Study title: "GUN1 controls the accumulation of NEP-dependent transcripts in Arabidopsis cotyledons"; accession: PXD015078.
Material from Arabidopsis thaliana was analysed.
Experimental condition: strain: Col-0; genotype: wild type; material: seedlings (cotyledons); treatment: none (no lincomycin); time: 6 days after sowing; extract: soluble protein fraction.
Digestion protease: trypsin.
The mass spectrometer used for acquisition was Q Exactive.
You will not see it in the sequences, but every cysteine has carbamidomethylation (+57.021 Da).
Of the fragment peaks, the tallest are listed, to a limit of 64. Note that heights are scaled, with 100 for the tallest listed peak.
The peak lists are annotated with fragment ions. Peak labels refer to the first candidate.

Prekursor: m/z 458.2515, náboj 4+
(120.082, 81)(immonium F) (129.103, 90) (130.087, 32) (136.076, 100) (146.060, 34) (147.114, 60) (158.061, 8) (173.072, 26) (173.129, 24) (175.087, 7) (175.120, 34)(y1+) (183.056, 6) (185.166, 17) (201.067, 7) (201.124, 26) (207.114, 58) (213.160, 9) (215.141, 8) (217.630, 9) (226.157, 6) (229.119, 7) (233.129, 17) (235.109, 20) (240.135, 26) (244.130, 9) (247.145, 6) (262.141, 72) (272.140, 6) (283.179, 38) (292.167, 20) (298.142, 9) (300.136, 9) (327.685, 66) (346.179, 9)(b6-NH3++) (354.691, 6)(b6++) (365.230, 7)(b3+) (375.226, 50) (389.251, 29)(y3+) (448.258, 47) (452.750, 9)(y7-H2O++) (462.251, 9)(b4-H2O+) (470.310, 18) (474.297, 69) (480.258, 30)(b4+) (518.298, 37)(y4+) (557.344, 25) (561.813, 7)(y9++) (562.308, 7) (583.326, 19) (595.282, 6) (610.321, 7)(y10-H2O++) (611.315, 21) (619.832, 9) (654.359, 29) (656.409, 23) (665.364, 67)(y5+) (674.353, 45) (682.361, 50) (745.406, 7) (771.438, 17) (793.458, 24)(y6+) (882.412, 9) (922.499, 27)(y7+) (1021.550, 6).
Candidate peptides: {"HKVDIDTVEKFETLR": "99%"}
Molecular formula: C81H132N22O26
Theoretical neutral mass: 1828.9683 Da
Explained intensity: 23%
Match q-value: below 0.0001
Order not fixed by the main ion series: H1-V3, I5-D6, T7-V8, T13-L14